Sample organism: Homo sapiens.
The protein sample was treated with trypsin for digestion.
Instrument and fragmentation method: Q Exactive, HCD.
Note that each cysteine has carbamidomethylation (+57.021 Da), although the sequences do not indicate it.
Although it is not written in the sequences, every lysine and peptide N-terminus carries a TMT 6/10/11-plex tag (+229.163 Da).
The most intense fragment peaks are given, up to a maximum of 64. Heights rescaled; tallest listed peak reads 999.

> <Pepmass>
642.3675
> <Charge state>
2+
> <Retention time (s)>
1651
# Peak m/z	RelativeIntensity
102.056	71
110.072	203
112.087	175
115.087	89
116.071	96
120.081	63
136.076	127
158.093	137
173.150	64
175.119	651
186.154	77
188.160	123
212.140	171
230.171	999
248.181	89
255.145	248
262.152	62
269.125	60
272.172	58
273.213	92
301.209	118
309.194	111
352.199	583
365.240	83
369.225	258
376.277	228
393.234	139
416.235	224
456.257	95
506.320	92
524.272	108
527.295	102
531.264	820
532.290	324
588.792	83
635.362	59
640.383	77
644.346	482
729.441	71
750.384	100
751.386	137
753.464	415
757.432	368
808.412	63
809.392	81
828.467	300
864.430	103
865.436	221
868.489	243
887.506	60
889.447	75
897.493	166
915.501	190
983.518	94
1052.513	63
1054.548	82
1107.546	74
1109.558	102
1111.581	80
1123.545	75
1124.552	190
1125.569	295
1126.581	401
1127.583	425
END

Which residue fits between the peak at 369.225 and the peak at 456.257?
Taking the difference yields 87.032, in agreement with serine (S), residue mass 87.032.

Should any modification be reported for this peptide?
None.

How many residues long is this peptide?
The peptide is 10 residues long.

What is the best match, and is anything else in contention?
ADDILASPPR, probability 90%

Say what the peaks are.
* 112.087 = immonium R-NH3
* 158.093 = y1-NH3
* 175.119 = y1
* 230.171 = intact tag
* 255.145 = y2-NH3
* 272.172 = y2
* 273.213 = a1
* 301.209 = b1
* 352.199 = y3-NH3
* 369.225 = y3
* 416.235 = b2
* 456.257 = y4
* 527.295 = y5
* 531.264 = b3
* 640.383 = y6
* 644.346 = b4
* 729.441 = a5
* 753.464 = y7
* 757.432 = b5
* 828.467 = b6
* 868.489 = y8
* 887.506 = a7
* 897.493 = b7-H2O
* 915.501 = b7
* 983.518 = y9

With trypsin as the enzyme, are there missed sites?
None present.